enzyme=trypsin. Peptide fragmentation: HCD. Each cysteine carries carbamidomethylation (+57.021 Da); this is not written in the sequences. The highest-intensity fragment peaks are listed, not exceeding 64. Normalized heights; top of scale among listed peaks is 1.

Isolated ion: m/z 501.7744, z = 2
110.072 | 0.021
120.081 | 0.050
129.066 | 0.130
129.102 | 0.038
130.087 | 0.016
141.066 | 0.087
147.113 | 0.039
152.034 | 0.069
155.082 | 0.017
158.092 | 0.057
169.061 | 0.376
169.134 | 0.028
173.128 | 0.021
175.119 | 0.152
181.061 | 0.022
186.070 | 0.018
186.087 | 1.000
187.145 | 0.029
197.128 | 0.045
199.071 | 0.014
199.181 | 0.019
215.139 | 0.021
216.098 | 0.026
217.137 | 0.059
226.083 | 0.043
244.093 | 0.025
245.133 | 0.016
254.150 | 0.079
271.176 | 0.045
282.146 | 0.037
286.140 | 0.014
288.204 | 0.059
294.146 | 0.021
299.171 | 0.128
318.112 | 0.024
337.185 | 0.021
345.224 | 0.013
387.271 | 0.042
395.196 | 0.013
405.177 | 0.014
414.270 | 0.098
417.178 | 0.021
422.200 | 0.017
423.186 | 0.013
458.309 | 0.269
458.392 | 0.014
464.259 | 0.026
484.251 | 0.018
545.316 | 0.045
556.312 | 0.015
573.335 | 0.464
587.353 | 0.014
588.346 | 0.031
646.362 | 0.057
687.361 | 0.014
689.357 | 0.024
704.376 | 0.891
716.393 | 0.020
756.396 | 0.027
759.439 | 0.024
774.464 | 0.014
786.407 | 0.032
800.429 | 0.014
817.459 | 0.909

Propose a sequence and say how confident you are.
GQIMDAVIR
Match confidence: 0.99

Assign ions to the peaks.
- b2, 186.09
- y7, 817.46
- y6, 704.38
- y5, 573.34
- b2-NH3, 169.06
- y4, 458.31
- y1, 175.12
- b3, 299.17
- int. IM-CO, 217.14
- y2, 288.20
- a2, 158.09
- a3, 271.18
- y3, 387.27
- b3-NH3, 282.15
- y8-H2O++, 464.26
- int. MDA, 318.11
- int. MDAV, 417.18
- int. IM, 245.13
- y5-NH3, 556.31
- int. DAV, 286.14
- y7-NH3, 800.43

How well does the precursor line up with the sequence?
Since the calculated m/z is 501.7737, the error works out to +1.4 ppm.